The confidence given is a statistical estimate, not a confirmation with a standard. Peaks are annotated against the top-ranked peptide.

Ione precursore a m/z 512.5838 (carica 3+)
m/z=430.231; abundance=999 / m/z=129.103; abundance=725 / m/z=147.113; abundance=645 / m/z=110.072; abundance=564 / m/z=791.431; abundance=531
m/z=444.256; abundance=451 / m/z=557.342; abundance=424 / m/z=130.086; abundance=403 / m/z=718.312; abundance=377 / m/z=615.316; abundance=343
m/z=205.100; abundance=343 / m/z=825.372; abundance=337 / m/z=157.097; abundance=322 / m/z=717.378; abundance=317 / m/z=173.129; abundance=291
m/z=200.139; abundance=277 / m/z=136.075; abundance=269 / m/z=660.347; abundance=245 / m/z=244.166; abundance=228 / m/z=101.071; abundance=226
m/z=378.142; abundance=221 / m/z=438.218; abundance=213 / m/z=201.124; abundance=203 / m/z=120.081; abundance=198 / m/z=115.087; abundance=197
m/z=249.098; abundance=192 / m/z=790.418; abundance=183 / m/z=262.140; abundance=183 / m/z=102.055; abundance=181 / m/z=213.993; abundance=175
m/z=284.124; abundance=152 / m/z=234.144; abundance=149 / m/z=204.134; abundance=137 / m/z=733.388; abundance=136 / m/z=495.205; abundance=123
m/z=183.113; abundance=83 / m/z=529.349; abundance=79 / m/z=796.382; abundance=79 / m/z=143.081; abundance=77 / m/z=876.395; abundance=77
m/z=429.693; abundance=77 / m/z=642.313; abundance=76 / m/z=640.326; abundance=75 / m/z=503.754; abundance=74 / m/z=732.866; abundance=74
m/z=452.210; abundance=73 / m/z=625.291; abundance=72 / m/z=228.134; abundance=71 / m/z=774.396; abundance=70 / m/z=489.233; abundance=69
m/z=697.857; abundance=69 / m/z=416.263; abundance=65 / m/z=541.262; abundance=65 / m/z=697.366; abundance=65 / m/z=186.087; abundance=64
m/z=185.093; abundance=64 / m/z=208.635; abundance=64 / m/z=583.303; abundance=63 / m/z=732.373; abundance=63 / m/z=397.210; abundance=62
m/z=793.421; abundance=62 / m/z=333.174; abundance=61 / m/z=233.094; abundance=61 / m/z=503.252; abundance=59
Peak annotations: 147.11 -> y1 +K; 262.14 -> y2 +D; 333.17 -> y3 +A; 430.23 -> y4 +P; 615.32 -> y6 +GQ; 718.31 -> y7 +C; 876.40 -> y9 +GT; 444.26 -> b4; 557.34 -> b5 +L; 660.35 -> b6 +C; 717.38 -> b7 +G; 129.10 -> y1-18; 130.09 -> y1-17; 541.26 -> y5-17; 429.69 -> y9-18^2; 452.21 -> b9-18^2; 416.26 -> a4; 529.35 -> a5; 284.12 -> internal PAD; 101.07 -> imm Q
Candidate: SRTVLCGTCGQPADK (firm, 99%)
Modifications: none; Monoisotopic mass: 1534.7232 Da; Error: +4.1 ppm; Intensity explained: 46%; Backbone bonds with an ion: 10 of 14; Order not fixed by the main ion series: S1-V4, G10-Q11

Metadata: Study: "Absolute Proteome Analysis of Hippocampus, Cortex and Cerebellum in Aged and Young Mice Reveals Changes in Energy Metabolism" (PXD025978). Material from Mus musculus was analysed. Conditions of this sample: strain: C57BL/10J; extract: SDS lysate, MED FASP LysC and trypsin digest. The peptides come from proteins digested with trypsin. Spectra from Q Exactive HF, fragmentation method HCD.